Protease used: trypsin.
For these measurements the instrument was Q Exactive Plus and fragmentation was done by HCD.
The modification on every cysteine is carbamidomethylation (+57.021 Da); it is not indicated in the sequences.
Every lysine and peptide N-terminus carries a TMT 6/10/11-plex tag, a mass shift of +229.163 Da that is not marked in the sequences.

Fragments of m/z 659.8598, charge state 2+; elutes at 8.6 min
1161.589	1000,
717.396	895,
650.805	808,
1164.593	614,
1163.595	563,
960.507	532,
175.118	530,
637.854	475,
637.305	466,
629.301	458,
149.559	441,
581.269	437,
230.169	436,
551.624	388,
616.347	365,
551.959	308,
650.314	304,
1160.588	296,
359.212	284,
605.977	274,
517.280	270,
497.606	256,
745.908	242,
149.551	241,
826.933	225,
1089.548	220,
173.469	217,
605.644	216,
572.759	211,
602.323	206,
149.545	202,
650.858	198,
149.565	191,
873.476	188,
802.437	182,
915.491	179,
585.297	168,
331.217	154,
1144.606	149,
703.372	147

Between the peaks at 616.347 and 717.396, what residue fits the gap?
Peak-to-peak difference 101.049; matches threonine (T), residue mass 101.048.

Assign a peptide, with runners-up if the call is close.
ESAVTPTTQR (confident, 99%)

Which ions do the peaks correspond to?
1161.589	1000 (?),
717.396	895 (b5),
650.805	808 (?),
1164.593	614 (?),
1163.595	563 (?),
960.507	532 (y9),
175.118	530 (y1),
637.854	475 (?),
637.305	466 (?),
629.301	458 (?),
149.559	441 (?),
581.269	437 (?),
230.169	436 (cleaved tag),
551.624	388 (?),
616.347	365 (b4),
551.959	308 (?),
650.314	304 (?),
1160.588	296 (?),
359.212	284 (b1),
605.977	274 (?),
517.280	270 (b3),
497.606	256 (?),
745.908	242 (?),
149.551	241 (?),
826.933	225 (?),
1089.548	220 (?),
173.469	217 (?),
605.644	216 (?),
572.759	211 (?),
602.323	206 (y5),
149.545	202 (?),
650.858	198 (p-H2O^2+),
149.565	191 (?),
873.476	188 (y8),
802.437	182 (y7),
915.491	179 (b7),
585.297	168 (y5-NH3),
331.217	154 (a1),
1144.606	149 (b9),
703.372	147 (y6)

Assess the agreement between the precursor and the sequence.
Since the calculated m/z is 659.8618, the error works out to -3.1 ppm.

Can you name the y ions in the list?
y1, y5, y6, y7, y8 and y9.